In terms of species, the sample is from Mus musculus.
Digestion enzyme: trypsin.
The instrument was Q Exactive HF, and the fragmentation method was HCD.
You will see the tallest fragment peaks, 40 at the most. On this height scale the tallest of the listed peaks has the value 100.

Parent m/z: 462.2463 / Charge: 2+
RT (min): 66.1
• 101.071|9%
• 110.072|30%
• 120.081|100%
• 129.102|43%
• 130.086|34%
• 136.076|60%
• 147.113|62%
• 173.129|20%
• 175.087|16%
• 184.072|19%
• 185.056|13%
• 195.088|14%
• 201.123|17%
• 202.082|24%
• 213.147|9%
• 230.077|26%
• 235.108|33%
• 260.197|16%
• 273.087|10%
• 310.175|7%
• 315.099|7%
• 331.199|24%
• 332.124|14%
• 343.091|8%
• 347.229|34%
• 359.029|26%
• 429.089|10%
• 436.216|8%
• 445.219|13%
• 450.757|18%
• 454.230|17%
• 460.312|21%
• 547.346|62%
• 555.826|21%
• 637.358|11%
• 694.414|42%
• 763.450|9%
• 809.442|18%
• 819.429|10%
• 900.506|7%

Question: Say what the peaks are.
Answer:
  147.113 y1+ +K
  260.197 y2+ +L
  347.229 y3+ +S
  460.312 y4+ +L
  547.346 y5+ +S
  694.414 y6+ +F
  809.442 y7+ +D
  230.077 b2+ +ND
  129.102 y1-H2O+
  130.086 y1-NH3+
  202.082 a2+
  173.129 int. SL-CO
  201.123 int. SL
  235.108 int. FS
  120.081 imm F

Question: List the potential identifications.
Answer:
* NDFSLSLK | 99%

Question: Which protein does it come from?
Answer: SH2 domain-containing adapter protein F (Shf, Q8CG80), residues 170 to 177.

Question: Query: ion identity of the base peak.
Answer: Identity of m/z 120.081: imm F - the immonium ion of phenylalanine.